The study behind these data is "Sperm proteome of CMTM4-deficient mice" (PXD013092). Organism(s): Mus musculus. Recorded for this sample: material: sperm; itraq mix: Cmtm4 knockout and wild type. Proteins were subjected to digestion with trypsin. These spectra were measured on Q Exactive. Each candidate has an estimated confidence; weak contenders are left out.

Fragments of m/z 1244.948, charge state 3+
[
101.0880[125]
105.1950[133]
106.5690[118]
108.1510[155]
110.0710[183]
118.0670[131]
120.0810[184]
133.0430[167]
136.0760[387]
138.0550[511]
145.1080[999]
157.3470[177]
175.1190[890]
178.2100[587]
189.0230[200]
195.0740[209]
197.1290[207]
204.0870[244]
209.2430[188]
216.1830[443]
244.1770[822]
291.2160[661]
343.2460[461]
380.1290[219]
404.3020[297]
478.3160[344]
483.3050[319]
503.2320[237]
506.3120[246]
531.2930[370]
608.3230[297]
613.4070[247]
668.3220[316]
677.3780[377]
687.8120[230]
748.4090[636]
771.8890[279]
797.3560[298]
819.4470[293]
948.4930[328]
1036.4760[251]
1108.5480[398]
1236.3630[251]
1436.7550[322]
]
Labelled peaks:
- 175.1190: y1
- 668.3220: y5
- 797.3560: y6
- 1108.5480: y9
- 244.1770: b1
- 343.2460: b2
- 506.3120: b3
- 677.3780: b6
- 748.4090: b7
- 819.4470: b8
- 948.4930: b9
- 216.1830: a1
- 478.3160: a3
- 133.0430: C(cam) immonium
- 136.0760: Y immonium
- 145.1080: cleaved tag
Possible peptides: {"(itraq4)-VVYGGGAAEISC(cam)ALAVSQEADK(itraq4)C(cam)PTLEQYAMR": 0.90}
Modifications: an iTRAQ 4-plex tag on the N-terminus, carbamidomethylation on C12, an iTRAQ 4-plex tag on K22 and carbamidomethylation on C23 | Elemental formula: C154[13C]6H258N42[15N]2O52S3 | Share of listed intensity explained: 50% | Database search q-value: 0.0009 | Source protein: T-complex protein 1 subunit epsilon (Cct5, P80316) | Location: 418-449 | Neutral mass: 3731.822 Da | Order taken from the database: I10-C23, P24-L26, Q28-M31